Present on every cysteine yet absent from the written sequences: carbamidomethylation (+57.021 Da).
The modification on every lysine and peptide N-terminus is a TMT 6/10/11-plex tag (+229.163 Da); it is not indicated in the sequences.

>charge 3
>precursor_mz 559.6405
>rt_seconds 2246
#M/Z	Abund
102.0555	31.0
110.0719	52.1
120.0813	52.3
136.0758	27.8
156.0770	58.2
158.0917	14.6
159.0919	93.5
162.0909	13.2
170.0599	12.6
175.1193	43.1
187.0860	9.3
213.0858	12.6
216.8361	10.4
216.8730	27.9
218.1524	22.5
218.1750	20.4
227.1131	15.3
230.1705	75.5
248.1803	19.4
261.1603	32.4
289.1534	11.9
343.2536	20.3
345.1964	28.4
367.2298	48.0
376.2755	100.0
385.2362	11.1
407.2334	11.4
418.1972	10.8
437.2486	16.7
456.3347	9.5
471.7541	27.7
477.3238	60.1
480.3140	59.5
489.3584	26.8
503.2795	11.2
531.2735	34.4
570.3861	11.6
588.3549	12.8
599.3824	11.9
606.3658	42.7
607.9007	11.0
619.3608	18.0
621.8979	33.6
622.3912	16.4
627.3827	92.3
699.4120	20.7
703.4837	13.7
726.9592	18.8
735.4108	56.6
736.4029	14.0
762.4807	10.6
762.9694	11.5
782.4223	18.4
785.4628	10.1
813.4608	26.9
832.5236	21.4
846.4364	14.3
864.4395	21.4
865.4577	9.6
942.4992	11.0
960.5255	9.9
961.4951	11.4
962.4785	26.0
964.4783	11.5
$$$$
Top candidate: HLFWEEETK, 99%
PTMs: only the fixed ones | Precursor error: +1.3 ppm | Matched intensity: 55% | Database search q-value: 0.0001 | Species: Rattus norvegicus | Neutral mass: 1675.900 Da
Annotated peaks: y1+ (376.2755) | W immonium (159.0919) | b3+ (627.3827) | intact tag (230.1705) | y2+ (477.3238) | b2+ (480.3140) | y4+ (735.4108) | F immonium (120.0813) | H immonium (110.0719) | b1+ (367.2298) | y3+ (606.3658) | internal LF (261.1603) | E immonium (102.0555) | b5++ (471.7541) | b4+ (813.4608) | y5+ (864.4395) | y5-H2O+ (846.4364) | y3-H2O+ (588.3549) | a3+ (599.3824) | b4++ (407.2334) | b5+ (942.4992) | a4+ (785.4628)

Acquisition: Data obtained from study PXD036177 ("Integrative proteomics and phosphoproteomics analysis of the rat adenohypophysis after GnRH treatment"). The sample material stems from Rattus norvegicus. Sample details: material: adenohypophysis; multiplexed conditions: negative control and GnRH (gonadorelin) treated. enzyme=trypsin. MS2 spectra: HCD, acquired on Q Exactive HF.